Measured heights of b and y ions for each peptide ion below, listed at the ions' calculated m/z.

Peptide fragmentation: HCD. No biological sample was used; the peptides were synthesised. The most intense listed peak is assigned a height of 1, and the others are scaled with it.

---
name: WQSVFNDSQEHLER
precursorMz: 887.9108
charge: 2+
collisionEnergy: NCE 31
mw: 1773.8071
mz_values: [175.1190,304.1616,315.1452,402.1772,417.2456,449.7225,501.2456,507.2360,554.3045,564.2574,637.7916,648.3140,683.3471,687.3259,730.8419,794.8712,811.4057,898.4377,1013.4647,1127.5076,1274.5760,1373.6444,1460.6764,1588.7350]
intensity_values: [0.22,0.18,0.65,0.26,0.20,0.02,0.02,0.01,0.41,0.06,0.15,0.02,0.18,0.04,0.10,0.01,0.12,0.59,0.32,0.54,1.00,0.31,1.00,0.05]
label: ["y1","y2","b2","b3","y3","y7++","b4","y8++","y4","y9++","y10++","b5","y5","y11++","y12++","y13++","y6","y7","y8","y9","y10","y11","y12","y13"]

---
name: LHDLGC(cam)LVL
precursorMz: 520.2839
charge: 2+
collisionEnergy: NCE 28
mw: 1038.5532
mz_values: [132.1019,231.1703,240.1343,251.1503,344.2544,348.6603,366.1772,405.2024,454.7366,479.2613,536.2827,696.3134,809.3975,908.4658]
intensity_values: [0.16,0.16,0.01,0.02,0.01,0.16,0.03,0.12,0.02,0.03,0.04,0.62,1.00,0.23]
label: ["y1","y2","b4++","b2","y3","b6++","b3","b7++","b8++","b4","b5","b6","b7","b8"]

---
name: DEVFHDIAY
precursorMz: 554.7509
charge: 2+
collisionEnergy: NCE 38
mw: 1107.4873
mz_values: [182.0812,245.0768,253.1183,344.1452,372.1534,491.2137,618.2882,628.2725,743.2995,765.3566,856.3835,927.4207]
intensity_values: [1.00,0.48,0.15,0.17,0.03,0.03,0.04,0.18,0.91,0.01,0.17,0.05]
label: ["y1","b2","y2","b3","b6++","b4","y5","b5","b6","y6","b7","b8"]

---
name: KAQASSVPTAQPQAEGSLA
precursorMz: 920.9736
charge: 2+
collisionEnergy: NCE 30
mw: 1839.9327
mz_values: [200.1394,203.1390,290.1711,328.1979,347.1925,399.2350,435.7376,471.2562,476.2351,486.2671,535.2855,547.2722,573.2991,583.8118,647.8411,672.3675,675.3308,683.3597,747.8810,769.4203,772.3835,776.3917,870.4680,900.4421,941.5051,971.4792,1069.5636,1166.6165,1169.5797,1294.6750,1365.7122]
intensity_values: [0.02,0.07,0.02,0.05,0.03,0.06,0.01,0.01,0.04,0.07,0.02,0.07,0.09,0.02,0.03,1.00,0.02,0.20,0.03,0.02,0.70,0.03,0.09,0.04,0.20,0.02,0.79,0.02,0.20,0.05,0.03]
label: ["b2","y2","y3","b3","y4","b4","b9++","b10++","y5","b5","b11++","y6","b6","b12++","b13++","b7","y7","b14++","b15++","b8","y8","b16++","b9","y9","b10","y10","b11","b12","y12","b13","b14"]

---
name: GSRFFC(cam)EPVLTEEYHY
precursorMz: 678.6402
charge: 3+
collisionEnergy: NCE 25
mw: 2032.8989
mz_values: [182.0812,301.1619,319.1401,378.1683,421.1718,442.6896,448.2303,477.7138,482.2034,491.2160,527.2480,540.7502,575.7744,595.2987,597.2922,611.2460,640.2957,647.8161,740.2886,755.3293,841.3363,884.3719,954.4203,1053.4888,1080.4932,1150.5415,1193.5771,1279.5841]
intensity_values: [0.01,0.04,0.18,0.10,0.10,0.26,0.03,0.17,0.18,0.85,0.13,0.45,0.65,0.16,0.19,0.16,0.01,0.09,0.35,0.20,0.92,0.96,1.00,0.17,0.44,0.29,0.06,0.01]
label: ["y1","b3","y2","b6++","y6++","b7++","b4","y7++","y3","b8++","y8++","b9++","y9++","b5","b10++","y4","y10++","b11++","y5","b6","y6","b7","y7","y8","b9","y9","b10","y10"]

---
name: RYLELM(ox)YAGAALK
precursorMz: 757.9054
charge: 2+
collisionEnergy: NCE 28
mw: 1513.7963
mz_values: [147.1128,260.1969,320.1717,331.2340,402.2711,411.7126,433.2558,459.2926,493.2442,528.7628,530.3297,557.2735,562.2984,592.7921,628.3106,675.3824,684.8527,693.3930,822.4178,840.4284,953.5125,985.4811,1056.5183,1113.5398,1184.5769,1255.6140,1358.7024,1368.6980]
intensity_values: [0.99,0.93,0.03,0.45,0.12,0.14,0.04,0.31,0.25,0.30,0.16,0.93,0.21,0.69,0.33,0.14,0.14,0.15,0.24,0.05,0.11,0.14,0.23,0.31,0.40,1.00,0.06,0.63]
label: ["y1","y2","b2","y3","y4","b6++","b3","y5","b7++","b8++","y6","b9++","b4","b10++","b11++","b5","b12++","y7","b6","y8","y9","b7","b8","b9","b10","b11","y12","b12"]

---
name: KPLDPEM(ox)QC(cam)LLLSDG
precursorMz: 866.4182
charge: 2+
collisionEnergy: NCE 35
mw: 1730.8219
mz_values: [191.0663,226.1550,278.0983,339.2391,391.1823,454.2660,478.2313,558.2466,614.7887,671.3307,680.3614,827.3968,955.4553,1115.4860,1228.5701,1341.6542]
intensity_values: [0.40,0.18,0.50,0.34,0.18,0.66,0.34,1.00,0.55,0.42,0.12,0.27,0.22,0.32,0.37,0.28]
label: ["y2","b2","y3","b3","y4","b4","b8++","b9++","b10++","b11++","b6","b7","b8","b9","b10","b11"]

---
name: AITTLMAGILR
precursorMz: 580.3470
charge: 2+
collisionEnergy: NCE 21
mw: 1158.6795
mz_values: [175.1190,185.1284,286.1761,288.2030,387.2238,401.2871,437.7626,458.3085,488.2864,500.3079,529.3456,544.8284,631.3484,660.3862,702.3855,759.4069,773.4702,872.4910,874.5179,975.5656,985.5751]
intensity_values: [0.04,0.32,0.16,0.09,0.13,0.05,0.01,0.42,0.42,0.21,0.40,0.02,0.11,1.00,0.11,0.03,0.35,0.05,0.35,0.76,0.02]
label: ["y1","b2","b3","y2","b4","y3","y8++","y4","y9++","b5","y5","y10++","b6","y6","b7","b8","y7","b9","y8","y9","b10"]